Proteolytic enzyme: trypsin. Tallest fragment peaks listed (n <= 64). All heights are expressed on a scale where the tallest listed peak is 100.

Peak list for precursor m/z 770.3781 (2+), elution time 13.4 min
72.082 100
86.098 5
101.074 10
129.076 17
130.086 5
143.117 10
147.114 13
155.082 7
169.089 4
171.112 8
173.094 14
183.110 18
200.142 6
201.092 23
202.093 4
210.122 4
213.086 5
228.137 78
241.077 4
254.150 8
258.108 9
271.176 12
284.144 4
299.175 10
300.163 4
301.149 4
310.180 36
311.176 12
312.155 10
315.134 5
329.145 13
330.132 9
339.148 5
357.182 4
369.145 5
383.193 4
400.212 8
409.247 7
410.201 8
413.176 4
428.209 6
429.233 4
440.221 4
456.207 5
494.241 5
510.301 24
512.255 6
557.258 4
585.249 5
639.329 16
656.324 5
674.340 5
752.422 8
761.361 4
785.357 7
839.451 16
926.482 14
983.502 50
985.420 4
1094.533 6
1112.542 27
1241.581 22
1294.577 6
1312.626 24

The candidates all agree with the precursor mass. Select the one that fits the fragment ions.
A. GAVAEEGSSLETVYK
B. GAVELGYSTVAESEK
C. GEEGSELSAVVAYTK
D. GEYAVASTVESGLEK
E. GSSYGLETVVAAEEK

Select A (GAVAEEGSSLETVYK). b and y ions matched to peaks: 16 for A, 4 for B, 1 for C, 2 for D and 1 for E.

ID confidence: 0.99
Ions assigned:
72.082 imm(V)
228.137 b3
983.502 y9
310.180 y2
1112.542 y10
1312.626 y12
510.301 y4
1241.581 y11
639.329 y5
839.451 y7
926.482 y8
147.114 y1
271.176 a4
101.074 a2
299.175 b4
143.117 internal AV-CO
330.132 internal AEE
410.201 b5-H2O
171.112 internal AV
752.422 y6
409.247 y3
1094.533 y10-H2O
428.209 b5
200.142 a3
1294.577 y12-H2O
130.086 y1-NH3
86.098 imm(L/I)
761.361 parent-H2O++
210.122 b3-H2O
557.258 b6